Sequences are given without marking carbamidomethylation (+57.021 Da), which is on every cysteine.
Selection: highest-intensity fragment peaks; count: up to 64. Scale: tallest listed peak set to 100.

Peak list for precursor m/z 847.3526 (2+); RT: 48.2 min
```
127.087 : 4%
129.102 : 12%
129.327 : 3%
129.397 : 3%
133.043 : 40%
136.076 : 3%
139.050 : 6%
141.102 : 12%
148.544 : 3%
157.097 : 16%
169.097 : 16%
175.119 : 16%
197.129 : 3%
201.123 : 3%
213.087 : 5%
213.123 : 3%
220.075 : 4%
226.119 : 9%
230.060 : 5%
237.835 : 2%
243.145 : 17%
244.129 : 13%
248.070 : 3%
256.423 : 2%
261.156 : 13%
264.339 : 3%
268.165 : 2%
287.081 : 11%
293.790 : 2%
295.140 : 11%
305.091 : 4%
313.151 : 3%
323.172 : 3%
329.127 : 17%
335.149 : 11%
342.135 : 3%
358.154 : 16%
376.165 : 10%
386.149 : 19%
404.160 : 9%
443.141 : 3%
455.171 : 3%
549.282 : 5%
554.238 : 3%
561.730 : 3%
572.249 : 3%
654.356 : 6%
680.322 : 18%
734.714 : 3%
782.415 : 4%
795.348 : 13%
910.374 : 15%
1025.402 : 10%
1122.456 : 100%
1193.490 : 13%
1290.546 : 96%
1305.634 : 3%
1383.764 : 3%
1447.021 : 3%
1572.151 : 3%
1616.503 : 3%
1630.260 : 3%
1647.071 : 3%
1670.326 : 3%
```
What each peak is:
| m/z | ion |
|---|---|
| 175.119 | y1 |
| 335.149 | y2 |
| 549.282 | y4 |
| 680.322 | y5 |
| 795.348 | y6 |
| 910.374 | y7 |
| 1025.402 | y8 |
| 1122.456 | y9 |
| 561.730 | y9 2+ |
| 1193.490 | y10 |
| 1290.546 | y11 |
| 157.097 | b2 |
| 244.129 | b3 |
| 404.160 | b4 |
| 572.249 | b6 |
| 226.119 | b3-H2O |
| 386.149 | b4-H2O |
| 554.238 | b6-H2O |
| 129.102 | a2 |
| 376.165 | a4 |
| 141.102 | internal PA-CO |
| 169.097 | internal PA |
| 213.087 | internal PD |
| 220.075 | internal SC-CO |
| 230.060 | internal SC-H2O |
| 248.070 | internal SC |
| 287.081 | internal GSC-H2O |
| 305.091 | internal GSC |
| 329.127 | internal CPA |
| 443.141 | internal PDDD |
| 133.043 | imm C(cam) |
Best candidate: VGSCPAPDDDMTICR, near certain
Chemical formula: C66H108N20O26S3; Calculated mass: 1692.6906 Da; Order not shown by the fragments: V1-G2, T12-I13

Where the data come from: The peptides come from proteins digested with trypsin. The spectra were recorded on Q Exactive.